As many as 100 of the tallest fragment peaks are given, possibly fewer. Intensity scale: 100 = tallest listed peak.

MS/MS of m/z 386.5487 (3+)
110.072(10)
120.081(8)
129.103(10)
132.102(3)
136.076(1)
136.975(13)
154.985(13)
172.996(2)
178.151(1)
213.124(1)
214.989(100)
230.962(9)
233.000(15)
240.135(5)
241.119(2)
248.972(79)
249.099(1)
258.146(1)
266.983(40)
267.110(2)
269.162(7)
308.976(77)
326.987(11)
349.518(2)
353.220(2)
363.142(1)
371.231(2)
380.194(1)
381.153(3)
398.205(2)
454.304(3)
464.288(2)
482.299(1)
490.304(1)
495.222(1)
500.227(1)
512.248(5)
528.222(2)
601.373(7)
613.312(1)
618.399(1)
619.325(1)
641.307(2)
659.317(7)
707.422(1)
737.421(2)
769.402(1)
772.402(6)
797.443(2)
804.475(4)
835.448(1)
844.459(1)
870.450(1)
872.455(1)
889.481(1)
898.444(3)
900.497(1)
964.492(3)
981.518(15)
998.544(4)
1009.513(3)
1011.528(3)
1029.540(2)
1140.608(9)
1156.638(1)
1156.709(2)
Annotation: 110.072 H immonium, 120.081 F immonium, 132.102 y1, 240.135 b2-H2O, 241.119 b2-NH3, 258.146 b2, 269.162 y2, 380.194 y3-H2O, 398.205 y3, 482.299 b4-NH3, 495.222 y4-NH3, 512.248 y4, 641.307 y5-H2O, 659.317 y5, 772.402 y6, 872.455 b7-NH3, 889.481 b7, 900.497 y7, 1009.513 b8-NH3, 1011.528 y8-H2O, 1029.540 y8
Peptide matches:
* KEKLFNEHI [0.90]
PTMs: none; Calculated mass: 1156.6241 Da; Mass error: +0.2 ppm; Matched intensity: 14%; Bond coverage: 8 of 8; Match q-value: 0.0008; Source protein: Transcription elongation regulator 1 (TCERG1, O14776); Taxon: Homo sapiens; Observed mass: 1156.624 Da; Order not fixed by the main ion series: none

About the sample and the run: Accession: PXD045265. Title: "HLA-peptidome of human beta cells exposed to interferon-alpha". The sample under study is from Homo sapiens. The sample: strain: ECN90 beta-cell line; material: pancreatic beta cells; treatment: interferon-alpha; fraction: even HPLC fractions pool. No digest: the peptides were measured without adding a protease. Measurements were performed with Q Exactive HF as the instrument.